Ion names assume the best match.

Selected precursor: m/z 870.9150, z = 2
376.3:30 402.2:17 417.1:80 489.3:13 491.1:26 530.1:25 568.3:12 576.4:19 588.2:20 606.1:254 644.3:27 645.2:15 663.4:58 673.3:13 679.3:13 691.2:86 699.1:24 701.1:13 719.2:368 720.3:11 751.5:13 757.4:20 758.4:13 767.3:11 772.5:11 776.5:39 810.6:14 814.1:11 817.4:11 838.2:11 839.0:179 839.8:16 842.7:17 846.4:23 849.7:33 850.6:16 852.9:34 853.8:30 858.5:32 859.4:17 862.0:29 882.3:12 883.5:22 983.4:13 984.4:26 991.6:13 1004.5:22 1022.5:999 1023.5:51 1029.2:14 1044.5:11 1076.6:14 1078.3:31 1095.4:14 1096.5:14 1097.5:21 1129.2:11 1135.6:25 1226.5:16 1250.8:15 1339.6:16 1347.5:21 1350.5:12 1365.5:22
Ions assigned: 376.3 (y1) | 663.4 (y4) | 1022.5 (y7) | 1135.6 (y8) | 776.5 (y12²⁺) | 491.1 (b4) | 606.1 (b5) | 719.2 (b6) | 1078.3 (b9) | 1365.5 (b12) | 1004.5 (y7-H2O) | 588.2 (b5-H2O) | 1347.5 (b12-H2O) | 691.2 (a6) | 862.0 (precursor-H2O²⁺) | 720.3 (b6 iso1) | 1023.5 (y7 iso1)
Sequence: [+42.0106]-M[+15.9949]DGEDIPDFSSLK[+229.1629], 99%
Modifications: acetylation on the N-terminus, oxidation on M1 and a TMT 6/10/11-plex tag on K13
Theoretical neutral mass: 1739.8127 Da
Precursor mass error: +1.6 ppm
Share of listed intensity explained: 67%
Cleavages seen: 6 of 12
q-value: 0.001
Order taken from the database: D2-E4, P7-F9, S10-L12

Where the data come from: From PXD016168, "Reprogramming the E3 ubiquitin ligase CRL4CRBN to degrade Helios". Taxonomy: Homo sapiens. Sample conditions: run type: fraction series; strain: Jurkat; material: cells; health: T-cell acute lymphoblastic leukemia cell line; time: 4 hours; tmt channels: vehicle (DMSO) x3, ALV1 1 µM, ALV2 1 µM; fraction: 1. The digest was prepared with trypsin. Setup: Orbitrap Fusion Lumos, CID. Low-resolution MS/MS; allow 0.5 m/z on fragment masses.